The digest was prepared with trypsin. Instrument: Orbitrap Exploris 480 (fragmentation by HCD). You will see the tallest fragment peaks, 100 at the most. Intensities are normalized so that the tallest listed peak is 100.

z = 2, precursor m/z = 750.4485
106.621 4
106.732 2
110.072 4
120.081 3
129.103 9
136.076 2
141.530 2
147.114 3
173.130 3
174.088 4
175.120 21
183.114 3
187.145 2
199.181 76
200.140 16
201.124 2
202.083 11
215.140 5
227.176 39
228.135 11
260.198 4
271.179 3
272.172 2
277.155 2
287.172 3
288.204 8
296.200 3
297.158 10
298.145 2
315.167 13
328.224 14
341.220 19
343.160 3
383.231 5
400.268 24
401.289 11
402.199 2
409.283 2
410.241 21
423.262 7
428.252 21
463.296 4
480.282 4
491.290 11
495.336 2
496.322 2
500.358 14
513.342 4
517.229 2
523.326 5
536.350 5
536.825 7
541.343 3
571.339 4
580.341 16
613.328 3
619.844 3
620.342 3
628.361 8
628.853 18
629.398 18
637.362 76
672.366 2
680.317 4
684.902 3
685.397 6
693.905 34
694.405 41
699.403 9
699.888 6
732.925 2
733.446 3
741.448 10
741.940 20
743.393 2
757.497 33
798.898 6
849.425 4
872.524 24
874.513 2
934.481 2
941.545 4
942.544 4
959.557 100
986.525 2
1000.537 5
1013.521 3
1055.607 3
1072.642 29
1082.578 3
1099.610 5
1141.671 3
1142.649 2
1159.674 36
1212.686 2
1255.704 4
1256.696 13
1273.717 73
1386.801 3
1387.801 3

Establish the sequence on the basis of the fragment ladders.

The precursor is at m/z 750.4485, its charge is 2+, and its neutral mass is 1498.882 Da.

y series, read from the C-terminus, beginning at water plus a proton (19.018):
y1 175.120: +156.102 = R
y2 288.204: +113.084 = L/I
y3 401.289: +113.085 = L/I
y4 500.358: +99.069 = V
y5 629.398: +129.040 = E
y6 757.497: +128.099 = K
y7 872.524: +115.027 = D
y8 959.557: +87.033 = S
y9 1072.642: +113.085 = L/I
y10 1159.674: +87.032 = S
y11 1273.717: +114.043 = N
y12 1386.801: +113.084 = L/I
From the final y ion to the whole peptide (MH+): 113.09 = L/I

For the b series, read from the N-terminus and start from a proton (1.007):
b2 227.176: +226.169 = maybe L/I + L/I
b3 341.220: +114.044 = N
b4 428.252: +87.032 = S
b? 743.393: +315.141 = perhaps E + W (order unknown)
b? 1000.537: +257.144 = perhaps E + K, or R + T (order unknown)
b? 1099.610: +99.073 = V
b? 1212.686: +113.076 = L/I
Mass difference, last b ion to MH+ minus H2O: 269.19 = perhaps L/I + R (order unknown)

The match is IINSLSDKEVILR (calculated mass 1498.872 Da). Note that the steps do not separate L from I.

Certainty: 0.99
Interpreted peaks: 959.557 y(8), 637.362 y(11) 2+, 199.181 a(2), 1273.717 y(11), 694.405 y(12) 2+ isotope, 227.176 b(2), 1159.674 y(10), 693.905 y(12) 2+, 757.497 y(6), 1072.642 y(9), 872.524 y(7), 175.120 y(1), 410.241 b(4)-H2O, 428.252 b(4), 741.940 prec-NH3 2+, 341.220 b(3), 628.853 y(11)-NH3 2+, 629.398 y(5), 580.341 y(10) 2+, 200.140 IN-CO internal, 500.358 y(4), 315.167 INS internal, 1256.696 y(11)-NH3, 401.289 y(3), 228.135 IN internal, 202.083 NS internal, 297.158 INS-H2O internal, 741.448 prec-H2O 2+, 288.204 y(2), 536.825 y(9) 2+, 685.397 y(12)-NH3 2+, 1099.610 b(10), 523.326 b(5)-H2O, 1000.537 b(9), 942.544 y(8)-H2O isotope, 941.545 y(8)-H2O, 480.282 y(8) 2+, 174.088 NS-CO internal, 1255.704 y(11)-H2O, 571.339 y(10)-H2O 2+, 684.902 y(12)-H2O 2+, 173.130 SL-CO internal, 1387.801 y(12) isotope, 183.114 SL-H2O internal, 1141.671 y(10)-H2O, 1386.801 y(12), 1082.578 b(10)-NH3, 1055.607 y(9)-NH3, 271.179 y(2)-NH3, 743.393 b(7), 1212.686 b(11), 201.124 SL internal, 1142.649 y(10)-NH3, 402.199 NSLS internal